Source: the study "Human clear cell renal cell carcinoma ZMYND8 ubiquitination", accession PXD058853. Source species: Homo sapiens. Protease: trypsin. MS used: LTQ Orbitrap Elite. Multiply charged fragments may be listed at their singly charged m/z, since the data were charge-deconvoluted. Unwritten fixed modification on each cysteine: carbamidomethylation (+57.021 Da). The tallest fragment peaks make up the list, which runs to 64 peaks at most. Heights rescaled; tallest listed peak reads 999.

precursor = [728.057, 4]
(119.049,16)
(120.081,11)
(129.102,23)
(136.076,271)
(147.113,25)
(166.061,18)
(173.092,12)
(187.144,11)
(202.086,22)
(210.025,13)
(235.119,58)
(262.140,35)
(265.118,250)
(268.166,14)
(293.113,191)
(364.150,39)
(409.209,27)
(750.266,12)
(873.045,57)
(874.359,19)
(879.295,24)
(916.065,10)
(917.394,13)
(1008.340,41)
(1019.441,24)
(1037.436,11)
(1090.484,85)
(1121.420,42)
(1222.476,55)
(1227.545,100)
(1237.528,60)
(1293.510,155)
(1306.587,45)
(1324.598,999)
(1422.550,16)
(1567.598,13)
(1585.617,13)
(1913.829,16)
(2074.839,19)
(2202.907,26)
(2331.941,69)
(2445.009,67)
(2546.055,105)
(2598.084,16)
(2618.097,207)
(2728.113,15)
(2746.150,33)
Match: YEATLEECCAKDDPHACYSTVFDK, confident
Elemental formula: C123H181N31O45S3 | Explained intensity: 77% | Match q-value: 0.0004 | From protein: Albumin (ALB, P02769) | Order taken from the database: C9-D13, C17-V21
Peaks accounted for: 1324.60 y11; 136.08 imm(Y); 265.12 a2; 293.11 b2; 2546.06 y21; 1227.55 y10; 1090.48 y9; 2331.94 y19; 2445.01 y20; 235.12 PH internal; 873.05 y22+++; 1306.59 y11-H2O; 364.15 b3; 262.14 y2; 2746.15 y23; 409.21 y3; 2202.91 y18; 147.11 y1; 1019.44 y8; 129.10 y1-H2O; 1913.83 y16; 2728.11 y23-H2O; 1585.62 b13; 1567.60 b13-H2O; 173.09 AT internal; 1037.44 y17++; 120.08 imm(F); 916.07 y23+++